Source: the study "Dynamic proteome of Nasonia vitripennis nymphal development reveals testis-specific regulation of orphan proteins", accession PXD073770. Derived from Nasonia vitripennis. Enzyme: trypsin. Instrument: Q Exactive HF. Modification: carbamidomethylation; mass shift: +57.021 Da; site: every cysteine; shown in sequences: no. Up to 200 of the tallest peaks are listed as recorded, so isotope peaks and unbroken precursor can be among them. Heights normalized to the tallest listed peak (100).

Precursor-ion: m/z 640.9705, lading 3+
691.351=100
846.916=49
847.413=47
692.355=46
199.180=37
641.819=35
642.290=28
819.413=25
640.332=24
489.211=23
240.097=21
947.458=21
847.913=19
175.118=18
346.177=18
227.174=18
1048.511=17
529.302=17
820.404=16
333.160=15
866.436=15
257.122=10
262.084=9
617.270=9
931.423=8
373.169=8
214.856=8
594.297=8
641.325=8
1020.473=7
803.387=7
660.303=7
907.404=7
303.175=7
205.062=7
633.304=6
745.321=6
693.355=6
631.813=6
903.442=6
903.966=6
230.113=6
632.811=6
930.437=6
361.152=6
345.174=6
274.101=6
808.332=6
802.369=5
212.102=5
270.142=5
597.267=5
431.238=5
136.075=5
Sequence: M[Oxidation]GGVQQQQTQQPYQQR
Confidence in the match: 0.99
Precursor mass error: -0.6 ppm; Cleavages seen: 14 of 15; Residues whose order the peaks leave open: M1-G2
Marked peaks: 175.118 y(1)+ +R, 303.175 y(2)+ +Q, 431.238 y(3)+ +Q, 594.297 y(4)+ +Y, 691.351 y(5)+ +P, 346.177 y(5)++, 819.413 y(6)+ +Q, 947.458 y(7)+ +Q, 1048.511 y(8)+ +T, 205.062 b(2)+ +M[Oxidation]G, 262.084 b(3)+ +G, 361.152 b(4)+ +V, 489.211 b(5)+ +Q, 617.270 b(6)+ +Q, 745.321 b(7)+ +Q, 930.437 y(7)-NH3+, 333.160 a(4)+, 212.102 int(QT-H2O), 230.113 int(QT), 257.122 int(QQ), 136.075 immonium Y, 692.355 y(5)+ isotope, 693.355 y(5)+ 2nd isotope